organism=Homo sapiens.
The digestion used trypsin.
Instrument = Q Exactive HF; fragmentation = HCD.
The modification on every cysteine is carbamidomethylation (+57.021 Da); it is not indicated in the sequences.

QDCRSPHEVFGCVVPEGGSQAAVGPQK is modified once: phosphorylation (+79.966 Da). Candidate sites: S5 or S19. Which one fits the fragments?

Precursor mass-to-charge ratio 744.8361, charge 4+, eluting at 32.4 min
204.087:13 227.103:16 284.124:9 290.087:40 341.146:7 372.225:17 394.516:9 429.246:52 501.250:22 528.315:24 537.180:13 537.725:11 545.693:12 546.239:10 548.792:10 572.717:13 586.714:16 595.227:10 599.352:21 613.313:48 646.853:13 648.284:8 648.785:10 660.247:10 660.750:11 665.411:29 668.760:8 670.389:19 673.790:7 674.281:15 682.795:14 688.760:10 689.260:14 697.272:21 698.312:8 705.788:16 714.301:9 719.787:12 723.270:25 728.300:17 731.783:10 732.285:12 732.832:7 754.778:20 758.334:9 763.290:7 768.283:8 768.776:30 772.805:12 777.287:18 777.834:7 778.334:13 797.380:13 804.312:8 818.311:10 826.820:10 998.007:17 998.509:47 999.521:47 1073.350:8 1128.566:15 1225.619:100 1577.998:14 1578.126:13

The modification is located at S5, i.e. QDCRS(+79.97)PHEVFGCVVPEGGSQAAVGPQK. The modification must be on S5, not on S19, to fit y13²⁺ at 613.313, y11 at 999.521 and y13 at 1225.619.

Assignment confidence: near certain
Peak assignments: 227.103 = int PE; 284.124 = int PEG; 341.146 = int PEGG; 372.225 = y3; 429.246 = y4; 528.315 = y5; 537.180 = b8-NH3²⁺; 545.693 = b8²⁺; 546.239 = b9-H3PO4²⁺; 586.714 = b9-NH3²⁺; 595.227 = b9²⁺; 599.352 = y6; 613.313 = y13²⁺; 648.284 = b11-H3PO4²⁺; 648.785 = b11-H3PO4²⁺ M+1; 660.247 = b10-NH3²⁺; 660.750 = b10-NH3²⁺ M+1; 668.760 = b10²⁺; 670.389 = y7; 688.760 = b11-NH3²⁺; 689.260 = b11-NH3²⁺ M+1; 697.272 = b11²⁺; 728.300 = b12-H3PO4²⁺; 768.283 = b12-H2O²⁺; 768.776 = b12-NH3²⁺; 777.287 = b12²⁺; 777.834 = b13-H3PO4²⁺; 778.334 = b13-H3PO4²⁺ M+1; 818.311 = b13-NH3²⁺; 826.820 = b13²⁺; 999.521 = y11; 1073.350 = b8-NH3; 1128.566 = y12; 1225.619 = y13